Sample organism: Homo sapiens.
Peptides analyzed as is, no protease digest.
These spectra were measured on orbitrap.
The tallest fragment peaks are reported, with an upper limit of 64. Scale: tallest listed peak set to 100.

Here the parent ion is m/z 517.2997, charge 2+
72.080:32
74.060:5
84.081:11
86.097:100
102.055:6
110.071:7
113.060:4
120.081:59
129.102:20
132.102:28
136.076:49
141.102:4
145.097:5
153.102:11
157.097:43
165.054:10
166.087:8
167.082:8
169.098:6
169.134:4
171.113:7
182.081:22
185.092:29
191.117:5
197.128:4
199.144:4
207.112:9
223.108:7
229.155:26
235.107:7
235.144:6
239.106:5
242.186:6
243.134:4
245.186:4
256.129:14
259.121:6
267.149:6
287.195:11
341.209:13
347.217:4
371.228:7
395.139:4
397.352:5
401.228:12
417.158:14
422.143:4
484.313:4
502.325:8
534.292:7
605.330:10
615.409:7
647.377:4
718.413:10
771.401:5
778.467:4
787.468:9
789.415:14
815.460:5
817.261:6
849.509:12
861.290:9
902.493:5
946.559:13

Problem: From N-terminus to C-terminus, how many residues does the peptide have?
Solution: Number of residues: 9.

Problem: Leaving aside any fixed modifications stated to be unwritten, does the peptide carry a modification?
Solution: Nope.

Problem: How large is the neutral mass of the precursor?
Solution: A neutral mass of 1032.585 Da follows from (m/z − 1.00728) × 2.

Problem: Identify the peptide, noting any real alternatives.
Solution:
- SPAYLKEIL (99%)

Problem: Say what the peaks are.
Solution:
84.081	imm. K-NH3
86.097	imm. L/I
102.055	imm. E
132.102	y1
136.076	imm. Y
141.102	int. PA-CO
157.097	a2
167.082	b2-H2O
169.098	int. PA
185.092	b2
207.112	int. AY-CO
235.107	int. AY
242.186	int. LK
243.134	int. EI
245.186	y2
256.129	b3
371.228	int. LKE
484.313	y4-H2O
502.325	y4
534.292	int. YLKE
615.409	y5
771.401	b7-H2O
778.467	y6
789.415	b7
849.509	y7
902.493	b8
946.559	y8

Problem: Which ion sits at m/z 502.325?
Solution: m/z 502.325, ion y4, the last 4 residues (KEIL), charge 1+.